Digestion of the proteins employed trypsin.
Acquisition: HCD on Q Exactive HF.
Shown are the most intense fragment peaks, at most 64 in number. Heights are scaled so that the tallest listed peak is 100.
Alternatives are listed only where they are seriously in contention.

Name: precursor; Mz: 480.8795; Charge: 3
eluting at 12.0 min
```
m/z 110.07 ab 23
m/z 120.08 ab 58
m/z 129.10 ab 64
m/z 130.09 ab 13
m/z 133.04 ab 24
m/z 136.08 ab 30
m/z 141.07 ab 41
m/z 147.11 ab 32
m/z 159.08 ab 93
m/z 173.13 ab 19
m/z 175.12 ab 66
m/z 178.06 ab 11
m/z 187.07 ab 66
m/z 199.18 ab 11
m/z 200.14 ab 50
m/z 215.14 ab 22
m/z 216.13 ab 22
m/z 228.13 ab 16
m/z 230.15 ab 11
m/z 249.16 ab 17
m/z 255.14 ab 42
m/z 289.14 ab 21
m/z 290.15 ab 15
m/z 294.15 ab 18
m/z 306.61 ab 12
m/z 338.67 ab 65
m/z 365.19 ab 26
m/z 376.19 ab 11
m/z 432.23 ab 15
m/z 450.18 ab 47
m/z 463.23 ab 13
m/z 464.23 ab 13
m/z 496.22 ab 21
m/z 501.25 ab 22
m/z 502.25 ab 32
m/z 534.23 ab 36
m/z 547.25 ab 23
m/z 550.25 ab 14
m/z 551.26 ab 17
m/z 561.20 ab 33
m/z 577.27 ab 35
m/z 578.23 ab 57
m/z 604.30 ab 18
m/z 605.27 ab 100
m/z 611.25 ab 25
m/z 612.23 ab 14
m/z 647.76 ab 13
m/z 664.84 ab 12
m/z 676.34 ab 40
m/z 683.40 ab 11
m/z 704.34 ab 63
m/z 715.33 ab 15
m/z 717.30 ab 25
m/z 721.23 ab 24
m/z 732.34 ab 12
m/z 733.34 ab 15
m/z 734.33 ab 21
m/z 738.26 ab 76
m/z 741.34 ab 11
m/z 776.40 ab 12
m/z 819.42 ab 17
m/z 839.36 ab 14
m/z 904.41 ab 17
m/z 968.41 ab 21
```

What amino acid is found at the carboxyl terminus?
K, lysine.

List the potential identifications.
1. GEASKEDIDMAM(+15.99)K	high

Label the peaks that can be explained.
[(129.10, "y1-H2O"), (130.09, "y1-NH3"), (147.11, "y1"), (159.08, "a2"), (187.07, "b2"), (230.15, "y2-CH4SO"), (294.15, "y2"), (365.19, "y3"), (432.23, "y4-CH4SO"), (496.22, "y4"), (547.25, "y5-CH4SO"), (611.25, "y5"), (647.76, "b12++"), (717.30, "b7"), (839.36, "y7"), (904.41, "y8-CH4SO"), (968.41, "y8")]

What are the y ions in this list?
y1, y2, y3, y4, y5, y7 and y8.

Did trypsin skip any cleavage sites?
1 found, after K5.